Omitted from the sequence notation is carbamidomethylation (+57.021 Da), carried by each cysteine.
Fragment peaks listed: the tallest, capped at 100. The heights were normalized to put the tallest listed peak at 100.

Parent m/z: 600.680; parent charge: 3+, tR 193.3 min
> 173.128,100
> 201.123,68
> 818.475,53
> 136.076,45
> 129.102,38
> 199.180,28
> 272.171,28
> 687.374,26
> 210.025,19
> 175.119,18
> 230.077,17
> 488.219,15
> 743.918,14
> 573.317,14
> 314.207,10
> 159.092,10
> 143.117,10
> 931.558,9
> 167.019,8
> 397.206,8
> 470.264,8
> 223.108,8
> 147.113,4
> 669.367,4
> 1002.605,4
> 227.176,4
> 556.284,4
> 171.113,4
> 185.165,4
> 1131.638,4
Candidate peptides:
#1 SLIIGNAEALPAKLFDK (confident)
Mods: none
Elemental formula: C83H138N20O24
Calculated monoisotopic mass: 1799.0193 Da
Explained intensity: 64%
Bonds covered: 8 of 16
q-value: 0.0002
Protein: Nuclease SbcCD subunit D (sbcD, Q88LB0)
Taxon: Pseudomonas putida
Neutral mass: 1799.018 Da
Order not shown by the fragments: S1-L2, G5-A7, P11-D16
Assigned peaks:
y1-H2O	129.102
int IG-CO	143.117
y1	147.113
int IG	171.113
a2	173.128
int LI-CO	199.180
b2	201.123
int LI	227.176
b3	314.207
y13++	687.374
y14++	743.918
y7	818.475
y8	931.558
y9	1002.605
y10	1131.638

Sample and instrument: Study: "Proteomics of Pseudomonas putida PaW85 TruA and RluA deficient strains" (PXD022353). This one is from Pseudomonas putida KT2440. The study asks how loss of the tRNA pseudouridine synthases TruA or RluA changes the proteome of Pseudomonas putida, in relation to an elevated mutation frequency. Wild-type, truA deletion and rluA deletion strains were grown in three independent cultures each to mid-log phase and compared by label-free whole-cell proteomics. Sample conditions: strain: PaW85 (KT2440 isogenic); material: whole cells; genotype: truA deletion; medium: M9 glucose + casamino acids; time: mid-log phase. The proteins underwent trypsin digestion. Instrument for these spectra: LTQ Orbitrap XL.